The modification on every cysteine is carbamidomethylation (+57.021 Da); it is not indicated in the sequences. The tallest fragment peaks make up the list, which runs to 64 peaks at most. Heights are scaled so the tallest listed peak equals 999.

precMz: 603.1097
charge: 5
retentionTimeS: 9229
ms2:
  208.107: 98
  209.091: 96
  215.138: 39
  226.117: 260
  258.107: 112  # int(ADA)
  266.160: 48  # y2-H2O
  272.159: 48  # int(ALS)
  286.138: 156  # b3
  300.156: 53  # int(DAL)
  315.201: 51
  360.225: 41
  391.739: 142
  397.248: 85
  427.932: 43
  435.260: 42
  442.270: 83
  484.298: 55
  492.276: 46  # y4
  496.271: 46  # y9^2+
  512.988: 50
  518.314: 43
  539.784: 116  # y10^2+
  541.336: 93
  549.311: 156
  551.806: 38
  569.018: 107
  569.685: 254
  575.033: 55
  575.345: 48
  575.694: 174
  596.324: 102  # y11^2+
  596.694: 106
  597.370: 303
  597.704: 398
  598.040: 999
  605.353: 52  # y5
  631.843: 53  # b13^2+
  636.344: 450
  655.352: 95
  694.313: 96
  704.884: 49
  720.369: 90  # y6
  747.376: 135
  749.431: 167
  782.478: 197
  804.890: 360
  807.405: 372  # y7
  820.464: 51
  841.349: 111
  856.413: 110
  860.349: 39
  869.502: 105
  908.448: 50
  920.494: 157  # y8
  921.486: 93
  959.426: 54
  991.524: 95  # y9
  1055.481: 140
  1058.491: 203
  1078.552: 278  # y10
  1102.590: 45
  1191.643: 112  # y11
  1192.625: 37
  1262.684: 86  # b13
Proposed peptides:
1) VADALTLAVGHVDDM[Oxidation]PQALSALSDLHAHK, probability 90%
Formula: C130H211N37O43S | Precursor mass error: -2.0 ppm | Matched intensity: 24% | Cleavages seen: 10 of 28 | Neutral mass: 3010.512 Da

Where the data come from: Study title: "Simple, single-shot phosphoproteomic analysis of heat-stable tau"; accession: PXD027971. Species listed for the study: Macaca mulatta and Rattus norvegicus. Peptides were generated by digestion with trypsin. MS instrument: Q Exactive.